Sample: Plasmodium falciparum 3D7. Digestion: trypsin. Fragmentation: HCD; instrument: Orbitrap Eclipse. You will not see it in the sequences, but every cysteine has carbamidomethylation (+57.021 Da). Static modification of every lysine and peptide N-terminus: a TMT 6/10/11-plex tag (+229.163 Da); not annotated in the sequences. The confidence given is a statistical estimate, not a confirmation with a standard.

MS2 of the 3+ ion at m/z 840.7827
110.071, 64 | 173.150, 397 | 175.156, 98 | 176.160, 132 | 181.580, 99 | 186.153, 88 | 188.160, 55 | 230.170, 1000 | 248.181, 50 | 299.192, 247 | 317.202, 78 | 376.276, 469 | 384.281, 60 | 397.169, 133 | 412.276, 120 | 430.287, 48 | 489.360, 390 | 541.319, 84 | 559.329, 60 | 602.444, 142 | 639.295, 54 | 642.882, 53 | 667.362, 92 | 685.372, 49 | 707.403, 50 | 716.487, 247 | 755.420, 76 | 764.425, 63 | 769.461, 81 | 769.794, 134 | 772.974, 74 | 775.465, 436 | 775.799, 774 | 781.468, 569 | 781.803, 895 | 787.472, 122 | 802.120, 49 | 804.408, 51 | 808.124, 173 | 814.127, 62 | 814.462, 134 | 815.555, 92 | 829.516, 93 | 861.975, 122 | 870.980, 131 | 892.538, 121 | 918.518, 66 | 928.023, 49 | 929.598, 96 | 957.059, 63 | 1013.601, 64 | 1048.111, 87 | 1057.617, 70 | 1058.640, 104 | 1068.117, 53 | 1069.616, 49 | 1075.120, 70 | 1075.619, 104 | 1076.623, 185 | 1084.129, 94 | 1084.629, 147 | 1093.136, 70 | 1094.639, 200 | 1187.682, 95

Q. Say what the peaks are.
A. 376.276 is y1 +K, 489.360 is y2 +L, 602.444 is y3 +I, 716.487 is y4 +N, 815.555 is y5 +V, 929.598 is y6 +N, 1058.640 is y7 +E, 1187.682 is y8 +E, 772.974 is y9++ +K, 829.516 is y10++ +L, 397.169 is b1 +S[Phospho], 639.295 is b3 +LE, 892.538 is y12-H3PO4++, 957.059 is y13-H3PO4++, 1013.601 is y14-H3PO4++, 412.276 is b2-H3PO4, 541.319 is b3-H3PO4, 804.408 is b10-H3PO4++, 808.124 is p-H3PO4+++, 230.170 is cleaved tag

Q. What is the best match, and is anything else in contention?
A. S[Phospho]LEGS[Phospho]LKEENVNILK
Posterior probability: 0.99

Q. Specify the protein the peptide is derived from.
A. Uracil-DNA glycosylase (PF3D7_1415000, Q8ILU6), residues 43 to 57.